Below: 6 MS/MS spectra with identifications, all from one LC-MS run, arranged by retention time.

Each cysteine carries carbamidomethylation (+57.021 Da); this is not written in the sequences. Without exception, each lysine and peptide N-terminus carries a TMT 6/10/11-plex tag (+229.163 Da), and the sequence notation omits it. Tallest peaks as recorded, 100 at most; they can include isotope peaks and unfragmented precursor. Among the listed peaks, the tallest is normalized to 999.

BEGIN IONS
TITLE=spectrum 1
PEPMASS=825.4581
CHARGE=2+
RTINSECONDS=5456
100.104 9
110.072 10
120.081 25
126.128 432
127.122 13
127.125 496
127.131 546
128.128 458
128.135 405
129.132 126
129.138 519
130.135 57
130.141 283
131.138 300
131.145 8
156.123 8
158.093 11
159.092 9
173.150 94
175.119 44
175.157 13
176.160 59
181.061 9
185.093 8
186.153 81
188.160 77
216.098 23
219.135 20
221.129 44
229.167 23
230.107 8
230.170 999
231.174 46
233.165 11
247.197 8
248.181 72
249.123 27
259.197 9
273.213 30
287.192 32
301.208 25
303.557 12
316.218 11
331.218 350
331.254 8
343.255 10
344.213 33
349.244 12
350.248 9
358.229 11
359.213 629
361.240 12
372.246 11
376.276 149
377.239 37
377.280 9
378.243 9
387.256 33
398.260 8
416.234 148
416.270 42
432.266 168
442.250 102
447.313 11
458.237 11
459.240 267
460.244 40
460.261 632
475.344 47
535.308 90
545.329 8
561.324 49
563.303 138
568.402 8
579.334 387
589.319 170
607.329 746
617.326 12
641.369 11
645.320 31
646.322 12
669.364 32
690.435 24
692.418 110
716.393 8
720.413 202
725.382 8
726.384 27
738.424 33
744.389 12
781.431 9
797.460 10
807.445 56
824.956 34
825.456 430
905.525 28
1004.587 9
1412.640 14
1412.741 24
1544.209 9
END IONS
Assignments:
376.276  y1 +K
475.344  y2 +V
690.435  y4 +SQ
905.525  y6 +SQ
1004.587  y7 +V
287.192  b1 +G
344.213  b2 +G
459.240  b3 +D
645.320  b4 +W
744.389  b5 +V
726.384  b5-18
259.197  a1
316.218  a2
617.326  a4
716.393  a5
824.956  precursor(2+)
159.092  Imm-W
230.170  whole tag
126.128  reporter
127.122  reporter
127.125  reporter
127.131  reporter
128.128  reporter
128.135  reporter
129.132  reporter
129.138  reporter
130.135  reporter
130.141  reporter
131.138  reporter
131.145  reporter
231.174  whole tag 13C
377.280  y1 13C
460.244  b3 13C
646.322  b4 13C
825.456  precursor(2+) 13C
Peptide call: GGDWVSQSQVK selected as M+1 - very likely, 85%
PTMs: only the fixed ones | Elemental formula: C67[13C]8H119N17[15N]2O22 | Explained intensity: 54% | Bonds covered: 8 of 10 | Precursor neutral mass: 1648.902 Da (M+1 peak) | Order not fixed by the main ion series: S6-Q7, S8-Q9

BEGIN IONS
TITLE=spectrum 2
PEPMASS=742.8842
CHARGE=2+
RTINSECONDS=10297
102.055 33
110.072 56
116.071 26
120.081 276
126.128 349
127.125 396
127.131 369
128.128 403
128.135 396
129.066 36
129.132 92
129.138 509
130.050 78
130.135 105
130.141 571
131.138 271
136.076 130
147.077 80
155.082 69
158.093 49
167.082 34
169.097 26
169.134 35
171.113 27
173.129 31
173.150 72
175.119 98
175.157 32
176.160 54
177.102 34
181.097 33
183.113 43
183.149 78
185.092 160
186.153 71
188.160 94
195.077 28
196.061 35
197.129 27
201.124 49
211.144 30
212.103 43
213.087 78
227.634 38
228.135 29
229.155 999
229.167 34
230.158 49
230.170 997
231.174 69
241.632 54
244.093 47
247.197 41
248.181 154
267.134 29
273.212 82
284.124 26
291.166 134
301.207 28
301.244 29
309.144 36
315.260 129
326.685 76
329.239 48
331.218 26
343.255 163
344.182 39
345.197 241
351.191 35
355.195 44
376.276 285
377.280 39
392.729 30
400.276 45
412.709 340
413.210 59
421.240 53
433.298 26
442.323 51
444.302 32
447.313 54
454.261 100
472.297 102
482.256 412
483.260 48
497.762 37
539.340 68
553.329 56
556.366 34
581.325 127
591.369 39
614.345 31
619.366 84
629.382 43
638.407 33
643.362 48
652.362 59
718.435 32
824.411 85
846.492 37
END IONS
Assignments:
229.155  y2 +PL
344.182  y3 +D
345.197  b1 +D
482.256  b2 +H
581.325  b3 +V
652.362  b4 +A
824.411  b6 +GD
412.709  b6(2+)
497.762  b8(2+) +LG
211.144  y2-18
454.261  a2
553.329  a3
228.135  int VAG
244.093  int AGD
110.072  Imm-H
120.081  Imm-F
230.170  whole tag
126.128  reporter
127.125  reporter
127.131  reporter
128.128  reporter
128.135  reporter
129.132  reporter
129.138  reporter
130.135  reporter
130.141  reporter
131.138  reporter
230.158  y2 13C
231.174  whole tag 13C
413.210  b6(2+) 13C
483.260  b2 13C
Peptide call: DHVAGDLGFDPL - near certain, 99%
PTMs: only the fixed ones | Elemental formula: C64[13C]4H102N15[15N]O21 | Explained intensity: 65% | Bonds covered: 8 of 11 | Precursor neutral mass: 1483.754 Da | Order not fixed by the main ion series: G5-D6, L7-G8, P11-L12

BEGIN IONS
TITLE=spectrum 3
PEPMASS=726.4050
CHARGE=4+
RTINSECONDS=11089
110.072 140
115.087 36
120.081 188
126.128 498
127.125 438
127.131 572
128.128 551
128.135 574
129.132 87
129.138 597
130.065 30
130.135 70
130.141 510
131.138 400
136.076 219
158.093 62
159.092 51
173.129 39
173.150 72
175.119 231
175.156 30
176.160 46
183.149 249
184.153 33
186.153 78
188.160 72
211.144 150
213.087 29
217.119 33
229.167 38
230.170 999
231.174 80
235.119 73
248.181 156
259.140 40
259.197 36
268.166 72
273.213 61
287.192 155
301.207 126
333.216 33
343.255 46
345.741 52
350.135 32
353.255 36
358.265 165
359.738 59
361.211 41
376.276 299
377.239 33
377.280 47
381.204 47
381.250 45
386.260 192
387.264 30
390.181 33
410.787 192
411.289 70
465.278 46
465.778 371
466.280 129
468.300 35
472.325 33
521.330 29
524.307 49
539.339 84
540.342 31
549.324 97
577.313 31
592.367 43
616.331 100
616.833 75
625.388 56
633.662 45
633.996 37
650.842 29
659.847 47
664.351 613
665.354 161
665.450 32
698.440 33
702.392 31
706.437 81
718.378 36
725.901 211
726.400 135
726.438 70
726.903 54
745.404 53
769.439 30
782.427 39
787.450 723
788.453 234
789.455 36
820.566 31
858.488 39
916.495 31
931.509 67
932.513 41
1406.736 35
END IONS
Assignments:
376.276  y1 +K
820.566  y3 +SK
410.787  y3(2+)
468.300  y4(2+) +D
361.211  b1 +M
359.738  b2(2+) +K
465.778  b4(2+) +PD
616.331  b6(2+) +WD
659.847  b7(2+) +S
358.265  y1-18
524.307  y5-17(2+)
650.842  b7-18(2+)
333.216  a1
120.081  Imm-F
159.092  Imm-W
230.170  whole tag
126.128  reporter
127.125  reporter
127.131  reporter
128.128  reporter
128.135  reporter
129.132  reporter
129.138  reporter
130.135  reporter
130.141  reporter
131.138  reporter
231.174  whole tag 13C
377.280  y1 13C
411.289  y3(2+) 13C
466.280  b4(2+) 13C
616.833  b6(2+) 13C
Peptide call: MKPDWDSLASTFEDSKK selected as M+1 - near certain, 99%
PTMs: only the fixed ones | Elemental formula: C119[13C]16H213N25[15N]4O38S | Explained intensity: 55% | Bonds covered: 8 of 16 | Precursor neutral mass: 2901.591 Da (M+1 peak) | Order not fixed by the main ion series: P3-D4, W5-D6, L8-E13, S15-K16

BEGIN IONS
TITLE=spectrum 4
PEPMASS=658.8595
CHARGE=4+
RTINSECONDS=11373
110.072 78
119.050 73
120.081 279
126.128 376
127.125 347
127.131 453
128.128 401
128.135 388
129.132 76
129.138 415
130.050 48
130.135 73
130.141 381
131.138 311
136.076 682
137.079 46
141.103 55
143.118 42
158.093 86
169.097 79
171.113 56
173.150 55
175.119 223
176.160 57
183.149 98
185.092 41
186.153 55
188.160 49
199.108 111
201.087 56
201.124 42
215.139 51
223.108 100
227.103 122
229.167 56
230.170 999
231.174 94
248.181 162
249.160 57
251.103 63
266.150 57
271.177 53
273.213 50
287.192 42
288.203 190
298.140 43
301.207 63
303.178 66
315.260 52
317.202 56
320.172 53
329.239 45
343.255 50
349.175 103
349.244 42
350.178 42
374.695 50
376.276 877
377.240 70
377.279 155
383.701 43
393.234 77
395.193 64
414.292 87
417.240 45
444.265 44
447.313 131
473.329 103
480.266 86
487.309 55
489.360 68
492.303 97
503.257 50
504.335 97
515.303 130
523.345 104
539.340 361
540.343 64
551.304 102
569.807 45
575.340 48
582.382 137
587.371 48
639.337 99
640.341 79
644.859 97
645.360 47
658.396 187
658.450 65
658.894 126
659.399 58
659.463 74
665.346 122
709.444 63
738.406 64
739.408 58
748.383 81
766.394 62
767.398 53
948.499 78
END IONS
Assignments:
376.276  y1 +K
539.340  y2 +Y
709.444  y4 +GL
644.859  y10(2+)
317.202  b1 +S
480.266  b2 +Y
551.304  b3 +A
665.346  b4 +N
766.394  b5 +T
748.383  b5-18
948.499  b7-18
266.150  int PPA
298.140  int PAE
395.193  int PPAE
136.076  Imm-Y
230.170  whole tag
126.128  reporter
127.125  reporter
127.131  reporter
128.128  reporter
128.135  reporter
129.132  reporter
129.138  reporter
130.135  reporter
130.141  reporter
131.138  reporter
137.079  Imm-Y 13C
231.174  whole tag 13C
377.279  y1 13C
540.343  y2 13C
645.360  y10(2+) 13C
767.398  b5 13C
Peptide call: SYANTISYLTPPAENAGLYK selected as M+1 - very likely, 90%
PTMs: only the fixed ones | Elemental formula: C115[13C]8H189N25[15N]2O36 | Explained intensity: 58% | Bonds covered: 9 of 19 | Precursor neutral mass: 2631.409 Da (M+1 peak) | Order not fixed by the main ion series: I6-T10, P11-A16, G17-L18

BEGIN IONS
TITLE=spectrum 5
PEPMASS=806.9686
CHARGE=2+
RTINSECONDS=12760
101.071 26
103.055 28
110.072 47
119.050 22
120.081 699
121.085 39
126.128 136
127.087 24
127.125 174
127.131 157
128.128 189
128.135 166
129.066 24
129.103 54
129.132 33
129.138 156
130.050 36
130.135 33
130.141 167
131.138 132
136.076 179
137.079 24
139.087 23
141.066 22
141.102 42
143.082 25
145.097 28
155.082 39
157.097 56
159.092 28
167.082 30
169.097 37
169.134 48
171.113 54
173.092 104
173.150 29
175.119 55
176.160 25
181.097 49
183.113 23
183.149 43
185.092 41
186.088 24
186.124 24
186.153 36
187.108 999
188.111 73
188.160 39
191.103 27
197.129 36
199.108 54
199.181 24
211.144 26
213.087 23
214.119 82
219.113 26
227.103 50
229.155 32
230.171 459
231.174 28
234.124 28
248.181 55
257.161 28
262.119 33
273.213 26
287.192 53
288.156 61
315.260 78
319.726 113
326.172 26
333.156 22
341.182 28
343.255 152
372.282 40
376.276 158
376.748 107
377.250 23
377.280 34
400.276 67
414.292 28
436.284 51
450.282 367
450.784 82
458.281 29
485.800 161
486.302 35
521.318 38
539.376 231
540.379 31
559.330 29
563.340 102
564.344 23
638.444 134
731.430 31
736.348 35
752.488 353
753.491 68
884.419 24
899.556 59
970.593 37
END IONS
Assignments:
187.108  y2 +PA
288.156  y3 +T
343.255  b1 +L
539.376  b3 +PV
638.444  b4 +V
752.488  b5 +N
899.556  b6 +F
970.593  b7 +A
169.097  y2-18
341.182  y4-18
315.260  a1
101.071  int AG-28
129.066  int AG
129.103  int GV-28
143.082  int AA
145.097  int AT-28
155.082  int AT-18
157.097  int GV
169.134  int PV-28
171.113  int VA
173.092  int AT
181.097  int TP-18
186.088  int AGG
186.124  int VN-28
197.129  int PV
199.108  int TP
214.119  int VN
219.113  int FA
234.124  int NF-28
262.119  int NF
333.156  int NFA
120.081  Imm-F
230.171  whole tag
126.128  reporter
127.125  reporter
127.131  reporter
128.128  reporter
128.135  reporter
129.132  reporter
129.138  reporter
130.135  reporter
130.141  reporter
131.138  reporter
121.085  Imm-F 13C
188.111  y2 13C
231.174  whole tag 13C
540.379  b3 13C
753.491  b5 13C
Peptide call: LPVVNFAAGGVATPA - near certain, 99%
PTMs: only the fixed ones | Elemental formula: C72[13C]4H122N17[15N]O20 | Explained intensity: 68% | Bonds covered: 8 of 14 | Protein: pyridoxal 5'-phosphate synthase (glutamine hydrolyzing) (EMIHUDRAFT_426056, R1BXE3) | Position in protein: 206-220 | Precursor neutral mass: 1611.923 Da | Order not fixed by the main ion series: P2-V3, A8-A12, P14-A15

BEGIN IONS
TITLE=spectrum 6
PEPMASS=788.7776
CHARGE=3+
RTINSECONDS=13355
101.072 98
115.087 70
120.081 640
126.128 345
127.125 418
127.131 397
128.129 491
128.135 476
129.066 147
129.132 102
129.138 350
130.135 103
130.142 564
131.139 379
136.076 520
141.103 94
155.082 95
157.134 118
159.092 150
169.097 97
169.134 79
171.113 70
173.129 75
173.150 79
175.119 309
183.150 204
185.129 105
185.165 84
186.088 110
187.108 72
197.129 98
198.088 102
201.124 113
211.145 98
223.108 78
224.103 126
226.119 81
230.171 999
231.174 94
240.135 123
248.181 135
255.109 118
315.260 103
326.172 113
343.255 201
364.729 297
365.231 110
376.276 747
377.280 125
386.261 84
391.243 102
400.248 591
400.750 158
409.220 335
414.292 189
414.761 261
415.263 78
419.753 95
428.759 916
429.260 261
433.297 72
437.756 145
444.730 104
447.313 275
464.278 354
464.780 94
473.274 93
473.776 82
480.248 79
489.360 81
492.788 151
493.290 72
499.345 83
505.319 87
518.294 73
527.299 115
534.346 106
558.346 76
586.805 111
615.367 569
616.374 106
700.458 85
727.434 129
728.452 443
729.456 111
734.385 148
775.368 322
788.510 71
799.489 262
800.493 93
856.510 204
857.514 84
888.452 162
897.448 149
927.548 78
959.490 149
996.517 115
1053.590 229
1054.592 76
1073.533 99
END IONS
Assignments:
175.119  y1 +R
409.220  y3 +YA
734.385  y6 +PLD
897.448  y7 +Y
996.517  y8 +V
343.255  b1 +I
414.292  b2 +A
558.346  b4 +SG
615.367  b5 +G
728.452  b6 +L
799.489  b7 +A
856.510  b8 +G
927.548  b9 +A
1053.590  b11-18
315.260  a1
700.458  a6
186.088  int GAG
326.172  int PLD
473.274  int IVYP
136.076  Imm-Y
230.171  whole tag
126.128  reporter
127.125  reporter
127.131  reporter
128.129  reporter
128.135  reporter
129.132  reporter
129.138  reporter
130.135  reporter
130.142  reporter
131.139  reporter
231.174  whole tag 13C
616.374  b5 13C
729.456  b6 13C
800.493  b7 13C
857.514  b8 13C
1054.592  b11-18 13C
Peptide call: IASGGLAGAGSLAIVYPLDYAR - near certain, 99%
PTMs: only the fixed ones | Elemental formula: C105[13C]4H175N26[15N]O31 | Explained intensity: 48% | Bonds covered: 13 of 21 | Precursor neutral mass: 2363.311 Da | Order not fixed by the main ion series: S3-G4, G10-I14, P17-D19, Y20-A21

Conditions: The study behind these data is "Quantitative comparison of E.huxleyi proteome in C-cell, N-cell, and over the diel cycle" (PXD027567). Species sampled: Emiliania huxleyi. Proteolysis was carried out with trypsin. Mass spectrometer: Q Exactive HF. Fragmentation method: HCD.